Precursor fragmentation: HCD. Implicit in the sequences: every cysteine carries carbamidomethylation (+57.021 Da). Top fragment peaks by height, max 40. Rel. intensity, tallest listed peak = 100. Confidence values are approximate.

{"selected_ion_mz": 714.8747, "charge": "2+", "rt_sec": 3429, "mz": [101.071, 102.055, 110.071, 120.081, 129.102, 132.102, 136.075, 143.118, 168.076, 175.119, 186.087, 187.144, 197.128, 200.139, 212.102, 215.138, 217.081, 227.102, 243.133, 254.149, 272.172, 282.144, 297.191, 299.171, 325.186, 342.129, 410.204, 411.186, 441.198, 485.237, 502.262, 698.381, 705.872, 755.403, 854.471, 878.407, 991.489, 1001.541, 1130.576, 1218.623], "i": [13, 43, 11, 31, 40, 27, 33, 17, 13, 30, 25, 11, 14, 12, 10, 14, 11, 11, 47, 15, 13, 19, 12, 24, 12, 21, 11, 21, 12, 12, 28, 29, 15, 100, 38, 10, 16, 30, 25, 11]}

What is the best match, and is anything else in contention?
QGLEFVGPVPTER (0.99)

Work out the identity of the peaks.
101.071 -> a(1)+; 102.055 -> immonium E; 120.081 -> immonium F; 168.076 -> b(2)-H2O+; 175.119 -> y(1)+; 186.087 -> b(2)+; 197.128 -> PV internal; 215.138 -> LE-CO internal; 243.133 -> LE internal; 254.149 -> VGP internal; 282.144 -> b(3)-NH3+; 299.171 -> b(3)+; 410.204 -> b(4)-H2O+; 411.186 -> b(4)-NH3+; 485.237 -> y(4)-NH3+; 502.262 -> y(4)+; 698.381 -> y(6)+; 705.872 -> p-H2O++; 755.403 -> y(7)+; 854.471 -> y(8)+; 1001.541 -> y(9)+; 1130.576 -> y(10)+

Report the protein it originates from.
Ras-related protein Rab-44 (RAB44, Q7Z6P3), residues 619 to 631.